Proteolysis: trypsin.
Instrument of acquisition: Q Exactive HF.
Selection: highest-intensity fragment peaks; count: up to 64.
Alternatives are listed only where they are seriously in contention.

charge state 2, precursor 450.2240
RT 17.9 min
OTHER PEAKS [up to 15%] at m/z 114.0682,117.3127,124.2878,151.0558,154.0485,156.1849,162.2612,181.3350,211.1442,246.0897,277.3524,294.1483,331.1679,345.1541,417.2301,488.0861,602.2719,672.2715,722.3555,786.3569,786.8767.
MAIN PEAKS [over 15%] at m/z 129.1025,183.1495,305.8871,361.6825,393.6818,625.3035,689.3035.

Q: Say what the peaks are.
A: {"294.1483": "y_2 +M(ox)K", "602.2719": "y_5 +GNH", "689.3035": "y_6 +S", "345.1541": "y_6 2+", "786.3569": "y_7 +P", "393.6818": "y_7 2+", "211.1442": "b_2 +LP", "129.1025": "y_1-H2O", "625.3035": "y_6-CH4SO", "672.2715": "y_6-NH3", "722.3555": "y_7-CH4SO", "361.6825": "y_7-CH4SO 2+", "183.1495": "a_2"}

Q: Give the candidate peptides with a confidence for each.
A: LPSGNHM(ox)K [0.98]

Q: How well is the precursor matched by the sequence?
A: Calc. m/z 450.2238, error +0.4 ppm.

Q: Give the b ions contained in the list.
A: b2.